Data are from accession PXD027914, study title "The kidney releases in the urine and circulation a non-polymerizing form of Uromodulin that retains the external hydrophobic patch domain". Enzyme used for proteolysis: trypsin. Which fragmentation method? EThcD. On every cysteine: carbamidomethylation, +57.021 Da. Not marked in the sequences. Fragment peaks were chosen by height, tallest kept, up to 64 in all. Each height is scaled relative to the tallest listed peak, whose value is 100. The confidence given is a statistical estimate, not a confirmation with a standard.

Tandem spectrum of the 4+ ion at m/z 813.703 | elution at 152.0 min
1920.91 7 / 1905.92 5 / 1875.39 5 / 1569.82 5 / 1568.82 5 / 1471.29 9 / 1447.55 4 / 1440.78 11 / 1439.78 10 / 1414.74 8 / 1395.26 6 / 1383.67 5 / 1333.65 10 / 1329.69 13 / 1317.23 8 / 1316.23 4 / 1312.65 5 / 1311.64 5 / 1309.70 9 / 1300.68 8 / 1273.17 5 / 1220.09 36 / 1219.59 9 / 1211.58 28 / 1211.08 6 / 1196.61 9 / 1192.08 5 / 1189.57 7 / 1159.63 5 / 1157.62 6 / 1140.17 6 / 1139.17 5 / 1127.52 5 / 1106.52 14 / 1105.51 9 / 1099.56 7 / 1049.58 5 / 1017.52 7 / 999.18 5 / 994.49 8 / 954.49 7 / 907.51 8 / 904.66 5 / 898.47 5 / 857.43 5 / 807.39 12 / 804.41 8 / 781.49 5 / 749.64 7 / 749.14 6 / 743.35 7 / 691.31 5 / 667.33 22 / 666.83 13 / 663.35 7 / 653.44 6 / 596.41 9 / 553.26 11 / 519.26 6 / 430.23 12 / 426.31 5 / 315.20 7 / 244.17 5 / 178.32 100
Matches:
1. VPVIGIGAGSATDGQVLVLHDMLGLSITGHVPK - 90%
Mods: none | Monoisotopic mass: 3250.7748 Da | Explained intensity: 16% | Cleavages seen: 12 of 32 | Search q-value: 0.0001 | Precursor neutral mass: 3250.783 Da | Residues the ladder does not order: V1-I4, G5-I6, S10-A11, T12-D13, G14-V16, L17-G24, L25-I27, T28-G29, H30-V31, P32-K33
Matched peaks: 244.17 is y(2)+, 426.31 is c(4)+, 596.41 is c(6)+, 653.44 is c(7)+, 781.49 is c(9)+, 907.51 is z(17)++, 1049.58 is z(20)++, 1157.62 is z(22)++, 1159.63 is c(24)++, 1273.17 is y(25)++, 1300.68 is z(26)++, 1316.23 is c(27)++, 1395.26 is c(29)++, 1439.78 is c(16)+, 1440.78 is c(16)+ isotope